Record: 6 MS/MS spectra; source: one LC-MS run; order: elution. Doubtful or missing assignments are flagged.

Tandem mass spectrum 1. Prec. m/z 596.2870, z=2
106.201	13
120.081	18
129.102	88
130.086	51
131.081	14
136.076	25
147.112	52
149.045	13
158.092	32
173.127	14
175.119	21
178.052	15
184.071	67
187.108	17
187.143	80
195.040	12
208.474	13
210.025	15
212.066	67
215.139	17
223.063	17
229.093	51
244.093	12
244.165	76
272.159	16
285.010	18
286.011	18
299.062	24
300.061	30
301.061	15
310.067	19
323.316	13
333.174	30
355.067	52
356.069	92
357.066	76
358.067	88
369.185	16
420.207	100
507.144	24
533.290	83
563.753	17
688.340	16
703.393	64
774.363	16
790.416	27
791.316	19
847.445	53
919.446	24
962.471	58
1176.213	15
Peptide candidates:
* NNDGSAVISGEK selected as M+1 | 99%
Chemical formula: C47H79N15O21
Marked peaks:
m/z 129.102: y1-H2O
m/z 130.086: y1-NH3
m/z 147.112: y1
m/z 212.066: b2-NH3
m/z 229.093: b2
m/z 333.174: y3
m/z 420.207: y4
m/z 533.290: y5
m/z 703.393: y7
m/z 790.416: y8
m/z 847.445: y9
m/z 962.471: y10

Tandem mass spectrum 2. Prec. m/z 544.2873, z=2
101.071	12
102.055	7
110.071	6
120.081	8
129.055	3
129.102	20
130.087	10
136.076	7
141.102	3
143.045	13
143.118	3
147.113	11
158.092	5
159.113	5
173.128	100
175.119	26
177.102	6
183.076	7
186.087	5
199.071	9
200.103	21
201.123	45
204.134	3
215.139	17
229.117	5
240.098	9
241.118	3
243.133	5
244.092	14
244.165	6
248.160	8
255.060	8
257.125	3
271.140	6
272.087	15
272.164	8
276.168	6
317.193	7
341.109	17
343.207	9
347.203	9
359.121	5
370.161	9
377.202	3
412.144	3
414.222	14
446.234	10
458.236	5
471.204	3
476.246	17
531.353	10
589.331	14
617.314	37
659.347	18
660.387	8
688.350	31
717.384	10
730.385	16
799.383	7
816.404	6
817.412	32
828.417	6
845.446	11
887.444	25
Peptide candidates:
* SIAQAPE[+14.0157]ETK | 80%
* SIAQAPEE[+14.0157]TK | 10%
Localization is not certain.
Marked peaks (best match):
m/z 101.071: immonium Q
m/z 102.055: immonium E
m/z 129.102: y1-H2O
m/z 130.087: y1-NH3
m/z 147.113: y1
m/z 173.128: a2
m/z 201.123: b2
m/z 244.165: a3
m/z 248.160: y2
m/z 271.140: internal AQA
m/z 272.164: b3
m/z 370.161: internal PE[+14.0157]E
m/z 377.202: y3
m/z 471.204: internal PE[+14.0157]ET
m/z 617.314: y5
m/z 688.350: y6
m/z 799.383: y7-NH3
m/z 816.404: y7
m/z 887.444: y8

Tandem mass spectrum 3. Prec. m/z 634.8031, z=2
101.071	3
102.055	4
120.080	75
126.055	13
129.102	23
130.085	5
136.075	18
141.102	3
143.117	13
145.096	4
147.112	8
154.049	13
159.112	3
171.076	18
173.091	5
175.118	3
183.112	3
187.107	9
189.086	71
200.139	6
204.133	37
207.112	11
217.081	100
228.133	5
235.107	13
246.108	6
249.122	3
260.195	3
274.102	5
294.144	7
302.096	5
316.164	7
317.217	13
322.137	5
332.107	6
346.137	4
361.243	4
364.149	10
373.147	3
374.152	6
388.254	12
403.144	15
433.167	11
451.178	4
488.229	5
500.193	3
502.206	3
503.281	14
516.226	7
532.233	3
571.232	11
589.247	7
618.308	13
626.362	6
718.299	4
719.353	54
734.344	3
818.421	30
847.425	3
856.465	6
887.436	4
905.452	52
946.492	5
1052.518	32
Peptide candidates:
* SEFSVTDDAIK[+57.0215] | 15%
* SEFSVTDD[+57.0215]AIK | 10%
Localization is not certain.
Marked peaks (best match):
m/z 102.055: immonium E
m/z 120.080: immonium F
m/z 187.107: y1-NH3
m/z 189.086: a2
m/z 204.133: y1
m/z 207.112: internal FS-CO
m/z 217.081: b2
m/z 235.107: internal FS
m/z 302.096: internal DDA
m/z 317.217: y2
m/z 332.107: internal TDD
m/z 346.137: b3-H2O
m/z 364.149: b3
m/z 388.254: y3
m/z 403.144: internal TDDA
m/z 433.167: b4-H2O
m/z 451.178: b4
m/z 503.281: y4
m/z 532.233: b5-H2O
m/z 618.308: y5
m/z 719.353: y6
m/z 818.421: y7
m/z 887.436: y8-H2O
m/z 905.452: y8
m/z 1052.518: y9

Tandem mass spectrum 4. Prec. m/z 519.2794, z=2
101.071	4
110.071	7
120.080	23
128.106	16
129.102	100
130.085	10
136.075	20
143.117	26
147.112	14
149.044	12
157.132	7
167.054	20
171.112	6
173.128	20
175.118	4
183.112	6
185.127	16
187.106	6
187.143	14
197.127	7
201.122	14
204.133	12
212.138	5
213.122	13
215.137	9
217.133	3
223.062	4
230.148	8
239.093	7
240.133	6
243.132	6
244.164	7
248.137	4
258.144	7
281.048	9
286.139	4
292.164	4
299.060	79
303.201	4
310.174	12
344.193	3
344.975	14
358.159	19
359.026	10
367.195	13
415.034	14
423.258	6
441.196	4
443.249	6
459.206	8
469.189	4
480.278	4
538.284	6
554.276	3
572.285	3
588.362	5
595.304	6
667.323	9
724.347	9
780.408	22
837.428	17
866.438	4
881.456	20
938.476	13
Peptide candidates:
* VTLED[+57.0215]LYK | 35%
* [+57.0215]-VTLEDLYK | 25%
* VTLE[+57.0215]DLYK | 10%
Localization is not certain.
Marked peaks (best match):
m/z 129.102: y1-H2O
m/z 130.085: y1-NH3
m/z 136.075: immonium Y
m/z 147.112: y1
m/z 173.128: a2
m/z 183.112: b2-H2O
m/z 201.122: b2
m/z 292.164: y2-H2O
m/z 310.174: y2
m/z 423.258: y3
m/z 443.249: b4
m/z 595.304: y4
m/z 724.347: y5
m/z 837.428: y6
m/z 938.476: y7

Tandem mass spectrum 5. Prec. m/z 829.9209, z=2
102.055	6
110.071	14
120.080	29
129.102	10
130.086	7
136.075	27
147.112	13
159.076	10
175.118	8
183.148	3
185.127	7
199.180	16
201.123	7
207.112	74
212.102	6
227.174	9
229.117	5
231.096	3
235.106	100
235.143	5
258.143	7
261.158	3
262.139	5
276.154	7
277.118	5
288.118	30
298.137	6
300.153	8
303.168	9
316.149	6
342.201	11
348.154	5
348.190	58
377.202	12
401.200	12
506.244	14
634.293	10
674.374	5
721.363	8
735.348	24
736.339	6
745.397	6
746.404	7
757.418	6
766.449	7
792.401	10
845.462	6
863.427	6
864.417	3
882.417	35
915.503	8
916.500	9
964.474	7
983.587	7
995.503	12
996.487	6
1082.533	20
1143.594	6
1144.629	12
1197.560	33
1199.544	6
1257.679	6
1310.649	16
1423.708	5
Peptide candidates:
* SFLLDSLFTQETEK selected as M+1 | 99%
Chemical formula: C75H116N16O26
Marked peaks:
m/z 102.055: immonium E
m/z 120.080: immonium F
m/z 129.102: y1-H2O
m/z 130.086: y1-NH3
m/z 147.112: y1
m/z 199.180: internal LL-CO
m/z 201.123: internal SL
m/z 207.112: a2
m/z 227.174: internal LL
m/z 229.117: internal LD
m/z 231.096: internal ET
m/z 235.106: b2
m/z 258.143: y2-H2O
m/z 261.158: internal FL
m/z 276.154: y2
m/z 298.137: internal LDS-H2O
m/z 316.149: internal LDS
m/z 342.201: internal LLD
m/z 348.190: b3
m/z 377.202: y3
m/z 506.244: y4
m/z 735.348: y6
m/z 882.417: y7
m/z 995.503: y8
m/z 1082.533: y9
m/z 1197.560: y10
m/z 1310.649: y11

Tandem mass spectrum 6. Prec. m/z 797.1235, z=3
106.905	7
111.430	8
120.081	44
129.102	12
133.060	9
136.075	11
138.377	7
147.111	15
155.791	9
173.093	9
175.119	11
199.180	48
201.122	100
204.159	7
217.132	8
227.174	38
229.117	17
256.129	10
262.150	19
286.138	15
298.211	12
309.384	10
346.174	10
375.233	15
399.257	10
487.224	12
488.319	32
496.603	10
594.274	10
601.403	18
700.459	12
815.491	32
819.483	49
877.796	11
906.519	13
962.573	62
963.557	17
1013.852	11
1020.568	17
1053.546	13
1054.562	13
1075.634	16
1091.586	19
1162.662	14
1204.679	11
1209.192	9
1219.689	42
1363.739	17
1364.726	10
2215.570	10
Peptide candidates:
* LLATPFQNVSILANSPFTLTIK selected as M+1 | 90%
Chemical formula: C112H182N26O31
Marked peaks:
m/z 120.081: immonium F
m/z 129.102: y1-H2O
m/z 147.111: y1
m/z 199.180: a2
m/z 227.174: b2
m/z 298.211: b3
m/z 346.174: internal TPF
m/z 399.257: b4
m/z 487.224: internal PFQN
m/z 819.483: y7
m/z 906.519: y8
m/z 1020.568: y9
m/z 1053.546: b10-H2O
m/z 1054.562: b10-NH3
m/z 1091.586: y10
m/z 1204.679: y11

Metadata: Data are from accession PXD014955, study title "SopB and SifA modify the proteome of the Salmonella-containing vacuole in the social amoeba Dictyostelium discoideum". The study's record names Dictyostelium discoideum and Salmonella enterica subsp. enterica serovar Typhimurium str. 14028S. Experimental condition: fraction: gel slice 6. Proteolytic enzyme: trypsin. Instrument = Q Exactive; fragmentation = HCD.